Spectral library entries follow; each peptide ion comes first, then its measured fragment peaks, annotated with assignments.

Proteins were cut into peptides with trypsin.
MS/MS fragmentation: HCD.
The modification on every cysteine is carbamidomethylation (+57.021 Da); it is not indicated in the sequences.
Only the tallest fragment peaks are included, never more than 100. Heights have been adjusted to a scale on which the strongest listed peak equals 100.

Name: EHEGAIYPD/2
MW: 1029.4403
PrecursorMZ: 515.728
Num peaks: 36
151.679 1
204.077 1
221.103 4
227.324 3
231.086 1
231.097 100 y2
233.128 2
249.098 5 b2-H2O
258.107 3 internal EGA
267.109 11 b2
352.124 2
371.192 1 internal EGAI
373.394 1
378.139 3 b3-H2O
394.161 5 y3
396.152 3 b3
412.358 1
435.162 5 b4-H2O
453.173 2 b4
478.205 2
496.214 3 a5
499.217 2
506.199 7 b5-H2O
509.206 2
510.729 1
524.209 14 b5
591.285 2
609.299 2 a6
610.288 1
619.284 3 b6-H2O
637.292 16 b6
664.701 2
671.245 1
772.362 7 a7
782.347 3 b7-H2O
800.357 40 b7
Assignment confidence: 0.99

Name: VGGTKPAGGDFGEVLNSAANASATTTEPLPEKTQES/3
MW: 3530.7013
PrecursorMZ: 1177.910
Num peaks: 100
159.076 7
163.060 14
167.034 7
168.065 42
175.119 5
183.149 6
185.092 5
186.076 22
186.087 6 internal AGG
197.044 6
199.108 7
202.082 6
204.086 100
217.081 6 y2-H2O
227.102 18
228.134 6
230.113 7 internal SAA
230.150 7
273.119 5 internal NSA
274.092 54
283.141 5 internal PAGG
286.139 6 internal GEV
292.102 18
297.155 9 b4-H2O
315.166 8 b4
344.157 6 internal NSAA
355.197 27 internal PEK
366.139 59
398.167 7 internal PAGGD
443.261 6 b5
456.244 6 internal EVLN
464.200 5 y4
528.192 5
534.262 5
565.334 5 internal PLPEK
584.304 7 internal PEKTQ
587.282 10 b13^2
592.291 12 y5
637.315 4
657.233 20
694.844 6
695.343 6
713.350 14 internal PEKTQE
731.298 7
793.892 5 b17^2
800.379 7 y7-H2O
815.400 4
818.387 63 y7
830.368 12
840.421 7 b10
922.453 7
923.479 8
943.453 6
957.468 17 b21^2
987.486 7 b11
1001.487 6
1016.472 6
1016.961 9
1028.524 45 y9
1044.510 7 b12
1072.490 7
1074.500 4
1087.030 6 b24^2
1094.535 7
1097.026 6
1100.221 7
1137.557 6 b25^2
1139.559 6 y10-H2O
1142.899 10
1143.226 28
1157.566 12 y10
1166.242 4
1166.554 5
1170.561 5
1171.902 8 prec-H2O^3
1172.232 26 prec-NH3^3
1188.573 8
1244.597 8 y24^2
1252.599 12 b27^2
1258.609 8 y11
1272.620 19 b14
1273.088 5
1357.666 18 b29^2
1385.706 14 b15
1388.669 11
1389.676 13
1460.708 11 y13
1461.710 12 b31-H2O^2
1471.692 6
1500.754 5
1503.792 10
1531.743 11 y14
1535.767 5
1585.794 6
1618.781 19 y15
1690.813 9
1728.855 6 b19
1803.866 7 y17
1874.901 5 y18
1887.905 5
Assignment confidence: 0.99